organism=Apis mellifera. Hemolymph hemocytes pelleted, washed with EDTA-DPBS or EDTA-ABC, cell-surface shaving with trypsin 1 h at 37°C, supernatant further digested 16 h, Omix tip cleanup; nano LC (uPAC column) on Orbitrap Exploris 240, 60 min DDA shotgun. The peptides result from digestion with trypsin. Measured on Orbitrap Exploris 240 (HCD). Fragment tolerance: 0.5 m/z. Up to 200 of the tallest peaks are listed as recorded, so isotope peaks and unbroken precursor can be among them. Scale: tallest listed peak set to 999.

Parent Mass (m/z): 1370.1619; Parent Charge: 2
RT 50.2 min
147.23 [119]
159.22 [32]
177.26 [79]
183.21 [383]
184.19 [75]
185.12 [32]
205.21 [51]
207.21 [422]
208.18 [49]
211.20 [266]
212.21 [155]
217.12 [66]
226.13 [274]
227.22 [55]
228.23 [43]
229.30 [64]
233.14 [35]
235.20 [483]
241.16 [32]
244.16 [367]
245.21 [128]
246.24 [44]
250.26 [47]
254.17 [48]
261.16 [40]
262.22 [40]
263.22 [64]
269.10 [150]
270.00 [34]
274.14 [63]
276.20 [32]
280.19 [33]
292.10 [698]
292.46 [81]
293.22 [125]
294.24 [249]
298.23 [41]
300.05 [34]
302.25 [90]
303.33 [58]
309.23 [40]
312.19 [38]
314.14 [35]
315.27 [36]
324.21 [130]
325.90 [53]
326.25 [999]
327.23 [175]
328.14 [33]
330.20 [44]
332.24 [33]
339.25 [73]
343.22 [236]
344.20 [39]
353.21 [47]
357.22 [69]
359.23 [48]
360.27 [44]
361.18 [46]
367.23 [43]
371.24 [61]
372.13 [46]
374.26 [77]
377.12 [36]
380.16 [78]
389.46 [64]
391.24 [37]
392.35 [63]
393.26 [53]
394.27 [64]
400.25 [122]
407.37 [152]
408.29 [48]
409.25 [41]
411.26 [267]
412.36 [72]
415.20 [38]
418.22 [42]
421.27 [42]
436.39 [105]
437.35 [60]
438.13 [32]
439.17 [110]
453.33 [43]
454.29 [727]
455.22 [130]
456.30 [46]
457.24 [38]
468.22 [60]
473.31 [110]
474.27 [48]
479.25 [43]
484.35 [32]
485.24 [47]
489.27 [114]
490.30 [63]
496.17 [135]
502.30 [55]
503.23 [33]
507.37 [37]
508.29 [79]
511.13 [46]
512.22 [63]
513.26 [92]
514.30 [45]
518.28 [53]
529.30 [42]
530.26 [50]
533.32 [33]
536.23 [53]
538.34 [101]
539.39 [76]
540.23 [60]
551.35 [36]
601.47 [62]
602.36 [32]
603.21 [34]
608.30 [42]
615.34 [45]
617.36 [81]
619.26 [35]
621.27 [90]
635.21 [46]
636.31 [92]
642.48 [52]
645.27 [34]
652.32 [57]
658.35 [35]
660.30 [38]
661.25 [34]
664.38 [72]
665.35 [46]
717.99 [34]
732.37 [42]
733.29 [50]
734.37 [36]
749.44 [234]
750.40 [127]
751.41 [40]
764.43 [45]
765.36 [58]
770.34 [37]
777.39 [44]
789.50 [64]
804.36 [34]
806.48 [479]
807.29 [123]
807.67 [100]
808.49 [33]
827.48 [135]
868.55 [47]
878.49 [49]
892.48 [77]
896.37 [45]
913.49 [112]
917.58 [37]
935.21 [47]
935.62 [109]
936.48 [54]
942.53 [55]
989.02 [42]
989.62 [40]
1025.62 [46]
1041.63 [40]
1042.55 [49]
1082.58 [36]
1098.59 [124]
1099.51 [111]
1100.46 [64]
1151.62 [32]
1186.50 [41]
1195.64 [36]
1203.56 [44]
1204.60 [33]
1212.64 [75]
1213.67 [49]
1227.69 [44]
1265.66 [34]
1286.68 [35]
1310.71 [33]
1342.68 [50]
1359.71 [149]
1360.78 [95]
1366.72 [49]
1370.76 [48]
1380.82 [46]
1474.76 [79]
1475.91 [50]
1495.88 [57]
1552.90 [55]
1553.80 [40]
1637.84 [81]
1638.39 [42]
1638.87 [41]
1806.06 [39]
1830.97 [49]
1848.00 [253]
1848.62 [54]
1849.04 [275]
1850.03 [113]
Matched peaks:
y1 147.23
y2 294.24
y3 407.37
y4 538.34
y5 652.32
y6 749.44
y7 806.48
y8 935.62
y9 1098.59
y10 1212.64
y11 1359.71
y12 1474.76
y13 1637.84
y15 1848.00
b2 235.20
b3 292.10
b4 439.17
b5 536.23
b7 764.43
b8 892.48
b9 989.62
b11 1265.66
b12 1380.82
y2-H2O 276.20
y10-NH3 1195.64
y11-NH3 1342.68
b2-H2O 217.12
b3-H2O 274.14
b4-H2O 421.27
b5-H2O 518.28
a2 207.21
a4 411.26
a5 508.29
y3 13C 408.29
y6 13C 750.40
y7 13C 807.29
y8 13C 936.48
y10 13C 1213.67
y11 13C 1360.78
y12 13C 1475.91
Possible peptides:
  SFGFPLDKPLYDFNYEGPNMLFK: 99%
Modified residues: none
Precursor error: +0.1 ppm
Intensity explained: 31%
Backbone bonds with an ion: 20 of 22
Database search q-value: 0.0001
From protein: Hexamerin 70a (Hex70a, A0A8U0WQF3)
Residues whose order the peaks leave open: S1-F2, L6-D7